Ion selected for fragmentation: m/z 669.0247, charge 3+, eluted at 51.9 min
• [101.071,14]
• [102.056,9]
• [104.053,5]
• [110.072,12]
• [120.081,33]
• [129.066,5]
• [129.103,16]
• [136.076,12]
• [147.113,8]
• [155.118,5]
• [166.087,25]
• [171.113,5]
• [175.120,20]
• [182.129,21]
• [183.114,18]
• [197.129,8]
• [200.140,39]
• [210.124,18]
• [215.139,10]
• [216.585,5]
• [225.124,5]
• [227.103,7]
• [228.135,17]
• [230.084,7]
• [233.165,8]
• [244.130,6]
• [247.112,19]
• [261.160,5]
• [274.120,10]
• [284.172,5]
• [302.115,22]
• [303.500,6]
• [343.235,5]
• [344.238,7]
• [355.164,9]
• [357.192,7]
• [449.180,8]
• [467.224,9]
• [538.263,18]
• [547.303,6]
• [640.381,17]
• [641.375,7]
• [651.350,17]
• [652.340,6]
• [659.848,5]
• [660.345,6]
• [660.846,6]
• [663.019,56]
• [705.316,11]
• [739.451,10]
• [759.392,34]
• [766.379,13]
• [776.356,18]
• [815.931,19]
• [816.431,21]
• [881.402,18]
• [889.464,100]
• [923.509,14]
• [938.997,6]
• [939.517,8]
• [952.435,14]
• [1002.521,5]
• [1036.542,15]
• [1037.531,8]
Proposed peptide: QVFIGRPAALADDLAYER
Conf.: 99%
Modifications: none
Chemical formula: C90H141N25O27
Monoisotopic mass: 2004.0429 Da
Precursor mass error: +4.7 ppm
Bonds covered: 11 of 17
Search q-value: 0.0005
Protein: Glutamate synthase large subunit (gltB, A0ABT6TBD1)
Protein positions: 150-167
Neutral mass: 2004.052 Da
Interpreted peaks:
• [101.071,14] (a1+)
• [102.056,9] (immonium E)
• [104.053,5] (?)
• [110.072,12] (?)
• [120.081,33] (immonium F)
• [129.066,5] (?)
• [129.103,16] (?)
• [136.076,12] (immonium Y)
• [147.113,8] (?)
• [155.118,5] (?)
• [166.087,25] (?)
• [171.113,5] (int(IG))
• [175.120,20] (y1+)
• [182.129,21] (?)
• [183.114,18] (?)
• [197.129,8] (?)
• [200.140,39] (a2+)
• [210.124,18] (b2-H2O+)
• [215.139,10] (?)
• [216.585,5] (?)
• [225.124,5] (?)
• [227.103,7] (?)
• [228.135,17] (b2+)
• [230.084,7] (?)
• [233.165,8] (int(FI-CO))
• [244.130,6] (?)
• [247.112,19] (?)
• [261.160,5] (int(FI))
• [274.120,10] (?)
• [284.172,5] (?)
• [302.115,22] (?)
• [303.500,6] (?)
• [343.235,5] (?)
• [344.238,7] (?)
• [355.164,9] (?)
• [357.192,7] (b3-H2O+)
• [449.180,8] (?)
• [467.224,9] (y3+)
• [538.263,18] (y4+)
• [547.303,6] (?)
• [640.381,17] (?)
• [641.375,7] (?)
• [651.350,17] (y5+)
• [652.340,6] (?)
• [659.848,5] (?)
• [660.345,6] (?)
• [660.846,6] (?)
• [663.019,56] (precursor-H2O+++)
• [705.316,11] (?)
• [739.451,10] (?)
• [759.392,34] (y14++)
• [766.379,13] (y6+)
• [776.356,18] (?)
• [815.931,19] (y15++)
• [816.431,21] (y15++ iso1)
• [881.402,18] (y7+)
• [889.464,100] (y16++)
• [923.509,14] (b9-NH3+)
• [938.997,6] (y17++)
• [939.517,8] (?)
• [952.435,14] (y8+)
• [1002.521,5] (?)
• [1036.542,15] (?)
• [1037.531,8] (?)

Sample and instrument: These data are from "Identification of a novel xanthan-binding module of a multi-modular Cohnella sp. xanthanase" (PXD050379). The material is from Cohnella sp. Sample details: strain: 56 VKM B-36720; genome: JAZDQE000000000; material: culture supernatant (secretome); extract: in-gel tryptic digest. Enzymatic digestion was performed using trypsin. Setup: Q Exactive HF, HCD.